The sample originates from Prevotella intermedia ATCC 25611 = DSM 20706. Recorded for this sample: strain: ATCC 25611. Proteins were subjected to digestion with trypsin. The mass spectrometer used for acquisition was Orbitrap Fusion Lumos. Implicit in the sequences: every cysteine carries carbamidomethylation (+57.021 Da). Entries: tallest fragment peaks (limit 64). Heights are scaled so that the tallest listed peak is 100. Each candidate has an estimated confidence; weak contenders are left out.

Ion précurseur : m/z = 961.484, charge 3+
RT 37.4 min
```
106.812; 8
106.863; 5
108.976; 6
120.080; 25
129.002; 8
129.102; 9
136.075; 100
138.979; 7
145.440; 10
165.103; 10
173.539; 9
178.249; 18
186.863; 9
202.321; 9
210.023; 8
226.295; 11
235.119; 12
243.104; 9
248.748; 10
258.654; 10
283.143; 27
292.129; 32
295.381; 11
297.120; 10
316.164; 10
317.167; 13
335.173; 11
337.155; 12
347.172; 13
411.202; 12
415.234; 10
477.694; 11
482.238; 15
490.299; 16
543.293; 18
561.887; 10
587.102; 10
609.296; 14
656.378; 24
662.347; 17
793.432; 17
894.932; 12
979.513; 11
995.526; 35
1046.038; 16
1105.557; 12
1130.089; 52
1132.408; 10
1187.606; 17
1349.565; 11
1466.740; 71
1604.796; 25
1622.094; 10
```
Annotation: 120.080 immonium F, 129.102 y1-H2O, 136.075 immonium Y, 235.119 int(HP), 292.129 b3, 316.164 int(PAF), 415.234 int(PAFV), 490.299 y4, 543.293 int(PAFVQ), 656.378 int(PAFVQI), 662.347 y6, 995.526 y9, 1046.038 y18++, 1130.089 y20++, 1466.740 y13
Proposed sequence: GAYFANPAFVQIHPTCIPVHGDKQSK (probable)
Mods: only the fixed ones | Theoretical neutral mass: 2881.4334 Da | Explained intensity: 50% | Backbone bonds with an ion: 7 of 25 | Taxon: Prevotella intermedia | Measured neutral mass: 2881.430 Da | Residues whose order the peaks leave open: G1-Y3, F4-N6, P7-A8, F9-H13, P14-I17, P18-H20, G21-D22, K23-K26